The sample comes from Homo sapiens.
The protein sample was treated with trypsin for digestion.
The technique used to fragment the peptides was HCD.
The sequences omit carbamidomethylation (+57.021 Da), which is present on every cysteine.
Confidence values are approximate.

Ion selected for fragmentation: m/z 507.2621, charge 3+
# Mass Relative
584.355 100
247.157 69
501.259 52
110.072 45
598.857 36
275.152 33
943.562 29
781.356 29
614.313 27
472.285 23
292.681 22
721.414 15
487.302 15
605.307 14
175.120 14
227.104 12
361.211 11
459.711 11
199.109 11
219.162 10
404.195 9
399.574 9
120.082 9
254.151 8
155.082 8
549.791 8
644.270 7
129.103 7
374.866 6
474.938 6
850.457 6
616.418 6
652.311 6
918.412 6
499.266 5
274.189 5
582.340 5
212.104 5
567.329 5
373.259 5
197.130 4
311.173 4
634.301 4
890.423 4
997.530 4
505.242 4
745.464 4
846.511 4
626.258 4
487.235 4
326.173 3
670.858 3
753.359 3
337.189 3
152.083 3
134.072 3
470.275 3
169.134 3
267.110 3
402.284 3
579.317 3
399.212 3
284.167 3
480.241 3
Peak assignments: y1 +R = 175.12, y2 +V = 274.19, y3 +V = 373.26, y4 +N = 487.30, y5 +P = 584.36, y5++ = 292.68, y6 +H = 721.41, y6++ = 361.21, y7 +E = 850.46, y8 +F = 997.53, y8++ = 499.27, y9++ +T = 549.79, y10++ +E = 614.31, y11++ +L = 670.86, y4-NH3 = 470.28, y5-NH3 = 567.33, y5-NH3++ = 284.17, y10-H2O++ = 605.31, b2-H2O = 275.15, b3-H2O = 404.20, b4-H2O = 505.24, b5-H2O = 652.31, b6-H2O = 781.36, b7-H2O = 918.41, b7-H2O++ = 459.71, a1 = 152.08, precursor-H2O+++ = 501.26, PN internal = 212.10, EH internal = 267.11, PNV internal = 311.17, imm. H = 110.07, imm. F = 120.08
Call: (+42.01)-HLETFEHPNVVR
Confidence in the match: 0.99
Mods: acetylation on the N-terminus | Calculated mass: 1518.7579 Da | Precursor mass error: +4.3 ppm | Share of listed intensity explained: 61% | Backbone bonds with an ion: 11 of 11 | Protein: Cyclin-dependent kinase 6 (CDK6, Q00534) | Location: 67-78 | Taxon: Homo sapiens | Precursor neutral mass: 1518.764 Da